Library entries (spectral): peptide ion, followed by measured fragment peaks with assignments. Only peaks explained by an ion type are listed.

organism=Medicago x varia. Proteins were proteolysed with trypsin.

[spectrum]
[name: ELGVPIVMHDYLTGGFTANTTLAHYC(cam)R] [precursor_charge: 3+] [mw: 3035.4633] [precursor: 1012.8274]
#m/z (Th)	Abundance (%)	Ion
110.071	8	Imm-H
120.081	12	Imm-F
136.075	7	Imm-Y
175.120	3	y1
183.149	13	internal-PI-CO
197.128	8	internal-VP
211.144	13	internal-PI
215.138	30	a2
216.097	5	internal-NT
225.123	38	b2-H2O
243.134	13	b2
254.149	25	internal-GVP
282.144	16	b3-H2O
300.155	59	b3
310.212	14	internal-VPI
318.139	6	y4^2+
335.148	7	y2
371.229	24	a4
381.212	5	b4-H2O
384.133	4	internal-MHD
399.221	9	b4
441.252	3	internal-PIVM
498.212	23	y3
578.308	8	internal-PIVMH
603.784	4	y10^2+
635.271	30	y4
693.337	14	internal-PIVMHD
706.308	37	y5
819.396	19	y6
920.439	19	y7
1021.485	16	y8
1118.508	3	y9-NH3
1135.531	36	y9
1206.561	23	y10
1307.625	22	y11
1511.710	6	y13
1568.702	5	y14
1669.774	12	y15
1945.920	3	y17
2197.993	20	y19
2329.016	16	y20
2428.107	13	y21
2621.229	18	y23-NH3
2638.268	100	y23
Posterior probability: 99%